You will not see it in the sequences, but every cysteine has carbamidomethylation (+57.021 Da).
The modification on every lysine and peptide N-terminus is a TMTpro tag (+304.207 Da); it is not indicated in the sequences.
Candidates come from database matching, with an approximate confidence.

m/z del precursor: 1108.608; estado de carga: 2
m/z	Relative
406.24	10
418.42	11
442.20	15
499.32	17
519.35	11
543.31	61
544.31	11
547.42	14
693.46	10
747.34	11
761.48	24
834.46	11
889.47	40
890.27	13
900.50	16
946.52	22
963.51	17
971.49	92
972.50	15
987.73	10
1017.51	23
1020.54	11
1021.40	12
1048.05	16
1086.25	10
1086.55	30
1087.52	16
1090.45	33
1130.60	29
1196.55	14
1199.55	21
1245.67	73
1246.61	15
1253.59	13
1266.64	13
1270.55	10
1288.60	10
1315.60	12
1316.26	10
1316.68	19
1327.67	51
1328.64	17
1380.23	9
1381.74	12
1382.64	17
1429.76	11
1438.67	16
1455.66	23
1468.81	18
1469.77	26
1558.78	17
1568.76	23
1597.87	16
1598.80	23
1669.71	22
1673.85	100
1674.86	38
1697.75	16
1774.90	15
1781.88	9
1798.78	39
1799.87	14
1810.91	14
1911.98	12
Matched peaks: y(4)+ 442.20, y(5)+ +T 543.31, y(8)+ +LED 900.50, y(9)+ +A 971.49, y(10)+ +D 1086.55, y(11)+ +I 1199.55, y(12)+ +A 1270.55, y(13)+ +G 1327.67, y(14)+ +Q 1455.66, y(15)+ +L 1568.76, y(16)+ +T 1669.71, y(17)+ +E 1798.78, b(2)+ +LE 547.42, b(4)+ +TL 761.48, b(5)+ +Q 889.47, b(6)+ +G 946.52, b(7)+ +A 1017.51, b(8)+ +I 1130.60, b(9)+ +D 1245.67, b(10)+ +A 1316.68, b(11)+ +L 1429.76, b(12)+ +E 1558.78, b(13)+ +D 1673.85, b(14)+ +T 1774.90, y(12)-NH3+ 1253.59, y(14)-NH3+ 1438.67, y(17)-NH3+ 1781.88, b(16)-NH3+ 1911.98, a(2)+ 519.35, y(5)+ isotope 544.31, y(9)+ isotope 972.50, y(10)+ isotope 1087.52, b(9)+ isotope 1246.61, y(13)+ isotope 1328.64, b(13)+ isotope 1674.86, y(17)+ isotope 1799.87
First choice: LETLQGAIDALEDTPGLR - 0.99
PTMs: only the fixed ones
Share of listed intensity explained: 71%
Backbone bonds with an ion: 14 of 17
Source protein: 2-amino-4-hydroxy-6-hydroxymethyldihydropteridine diphosphokinase (KY5_4455c, A0A291QDD3)
Precursor neutral mass: 2215.201 Da
Stretches of unproven order: P15-R18

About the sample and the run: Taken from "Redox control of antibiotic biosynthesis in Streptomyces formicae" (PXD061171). The sample under study is from Streptomyces formicae. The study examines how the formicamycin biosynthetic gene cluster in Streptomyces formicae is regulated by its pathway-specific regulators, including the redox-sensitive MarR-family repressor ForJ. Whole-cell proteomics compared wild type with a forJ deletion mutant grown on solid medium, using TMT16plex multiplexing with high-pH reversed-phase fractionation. Cleavage enzyme: trypsin. Spectra from Orbitrap Eclipse, fragmentation method CID. Fragment tolerance: 0.5 m/z.